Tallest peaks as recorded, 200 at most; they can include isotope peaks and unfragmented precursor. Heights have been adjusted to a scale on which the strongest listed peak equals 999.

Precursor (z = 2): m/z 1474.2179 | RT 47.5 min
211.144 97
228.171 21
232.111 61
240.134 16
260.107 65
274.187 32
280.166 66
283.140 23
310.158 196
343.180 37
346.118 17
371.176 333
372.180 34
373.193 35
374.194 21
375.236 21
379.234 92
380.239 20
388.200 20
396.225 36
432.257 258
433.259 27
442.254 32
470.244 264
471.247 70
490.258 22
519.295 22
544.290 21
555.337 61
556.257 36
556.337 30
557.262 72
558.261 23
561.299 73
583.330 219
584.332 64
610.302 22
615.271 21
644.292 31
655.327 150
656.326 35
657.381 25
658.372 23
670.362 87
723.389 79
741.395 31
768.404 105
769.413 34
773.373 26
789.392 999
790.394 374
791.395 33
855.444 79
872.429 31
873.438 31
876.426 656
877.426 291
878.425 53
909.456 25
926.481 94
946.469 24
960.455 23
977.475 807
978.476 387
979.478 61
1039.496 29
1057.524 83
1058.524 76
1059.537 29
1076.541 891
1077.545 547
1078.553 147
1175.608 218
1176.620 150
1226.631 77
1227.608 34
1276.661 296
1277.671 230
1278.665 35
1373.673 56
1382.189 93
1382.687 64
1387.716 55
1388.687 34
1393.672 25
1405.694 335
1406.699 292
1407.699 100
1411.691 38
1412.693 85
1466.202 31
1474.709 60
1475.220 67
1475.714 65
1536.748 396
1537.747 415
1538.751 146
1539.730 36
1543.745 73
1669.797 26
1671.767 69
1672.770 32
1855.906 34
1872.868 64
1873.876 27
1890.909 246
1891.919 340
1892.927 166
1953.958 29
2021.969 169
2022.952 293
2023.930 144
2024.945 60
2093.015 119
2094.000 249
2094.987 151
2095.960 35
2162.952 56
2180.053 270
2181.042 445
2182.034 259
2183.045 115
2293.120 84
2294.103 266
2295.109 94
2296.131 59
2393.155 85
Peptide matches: {"GQPLC(cam)VLSAMK(bio)METVVTSPMEGTVR": "fairly high"}
Chemical formula: C124H211N33O39S5 | Calculated monoisotopic mass: 2946.4145 Da | Intensity explained: 79% | From protein: Pyruvate carboxylase, mitochondrial (PC, P11498) | Position in protein: 1134-1158 | Neutral mass: 2946.421 Da | Residues the ladder does not order: G1-P3, P19-M20, V24-R25
Labelled peaks:
PL internal 211.144
C(cam)V-CO internal 232.111
C(cam)V internal 260.107
y2 274.187
b3 283.140
PLC(cam) internal 371.176
PLC(cam) internal isotope 372.180
LC(cam)V internal 373.193
y3 375.236
b4 396.225
y4 432.257
y4 isotope 433.259
PLC(cam)V internal 470.244
PLC(cam)V internal isotope 471.247
b5 556.257
AMK(bio) internal 557.262
AMK(bio) internal isotope 558.261
y5 561.299
PLC(cam)VL internal 583.330
PLC(cam)VL internal isotope 584.332
SAMK(bio) internal 644.292
b6 655.327
b6 isotope 656.326
PLC(cam)VLS internal 670.362
b7 768.404
b7 isotope 769.413
y7 789.392
y7 isotope 790.394
y7 2nd isotope 791.395
b8 855.444
y8 876.426
y8 isotope 877.426
y8 2nd isotope 878.425
b9-NH3 909.456
b9 926.481
y9-NH3 960.455
y9 977.475
y9 isotope 978.476
y9 2nd isotope 979.478
b10-H2O 1039.496
b10 1057.524
b10 isotope 1058.524
b10 2nd isotope 1059.537
y10 1076.541
y10 isotope 1077.545
y10 2nd isotope 1078.553
y11 1175.608
y11 isotope 1176.620
y12 1276.661
y12 isotope 1277.671
y12 2nd isotope 1278.665
y13-H2O 1387.716
y13-NH3 1388.687
b11-H2O 1393.672
y13 1405.694
y13 isotope 1406.699
y13 2nd isotope 1407.699
b11 1411.691
y14 1536.748
y14 isotope 1537.747
y14 2nd isotope 1538.751
b13 1671.767
b13 isotope 1672.770
y15 1890.909
y15 isotope 1891.919
y15 2nd isotope 1892.927
b16-NH3 1953.958
y16 2021.969
y17 2093.015
y18 2180.053
y18 isotope 2181.042
y18 2nd isotope 2182.034
y18 3rd isotope 2183.045
y19 2293.120

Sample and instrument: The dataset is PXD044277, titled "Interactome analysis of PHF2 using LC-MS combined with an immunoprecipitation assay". The sample material stems from Homo sapiens. The sample: strain: HepG2; material: cells; genotype: overexpression of Flag/SBP-tagged PHF2; extract: streptavidin affinity pull-down; treatment: bait: Flag/SBP-PHF2. Enzymatic digestion was performed using trypsin. Spectra from Q Exactive, fragmentation method HCD.